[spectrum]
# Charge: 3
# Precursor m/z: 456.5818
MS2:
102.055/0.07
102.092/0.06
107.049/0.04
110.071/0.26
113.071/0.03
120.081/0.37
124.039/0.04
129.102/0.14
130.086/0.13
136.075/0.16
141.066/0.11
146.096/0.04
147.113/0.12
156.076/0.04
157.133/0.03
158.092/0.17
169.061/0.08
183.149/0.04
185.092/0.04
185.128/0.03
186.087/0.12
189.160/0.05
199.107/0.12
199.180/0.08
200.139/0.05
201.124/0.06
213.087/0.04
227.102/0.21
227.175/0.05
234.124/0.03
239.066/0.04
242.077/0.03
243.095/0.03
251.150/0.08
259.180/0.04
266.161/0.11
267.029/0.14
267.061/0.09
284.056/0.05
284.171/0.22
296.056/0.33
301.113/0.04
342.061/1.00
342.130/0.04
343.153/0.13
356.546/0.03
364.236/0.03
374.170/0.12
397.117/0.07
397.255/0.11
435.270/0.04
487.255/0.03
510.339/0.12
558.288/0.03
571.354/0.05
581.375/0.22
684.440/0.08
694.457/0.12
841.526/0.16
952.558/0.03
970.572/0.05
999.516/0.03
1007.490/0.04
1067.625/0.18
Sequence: NADPEFLALLHK
Confidence: 0.99
Competing matches: n/a
PTMs: none
Monoisotopic mass: 1366.7245 Da
Matched intensity: 47%
Bonds covered: 10 of 11
Protein match: C-terminal-binding protein 2 (ctbp2a, A0AB32T658)
Observed mass: 1366.724 Da
Ion assignments: 102.055 (immonium E), 110.071 (immonium H), 120.081 (immonium F), 129.102 (y1-H2O), 130.086 (y1-NH3), 147.113 (y1), 158.092 (a2), 169.061 (b2-NH3), 186.087 (b2), 266.161 (y2-H2O), 284.171 (y2), 301.113 (b3), 342.130 (internal DPE), 356.546 (y9(3+)), 364.236 (internal LLH), 374.170 (internal PEF), 397.255 (y3), 435.270 (internal ALLH), 487.255 (internal PEFL), 510.339 (y4), 558.288 (internal PEFLA), 581.375 (y5), 694.457 (y6), 841.526 (y7), 952.558 (y8-H2O), 970.572 (y8), 1067.625 (y9)

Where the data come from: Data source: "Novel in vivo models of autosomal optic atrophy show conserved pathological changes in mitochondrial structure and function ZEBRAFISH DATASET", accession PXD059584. The biological source of the sample is Danio rerio. Sample conditions: material: larval heads. Protein digestion was performed with trypsin. Mass spectrometer used: Q Exactive. Peaks come from MaxQuant's processed lists, in which most multiply charged fragments are given as 1+.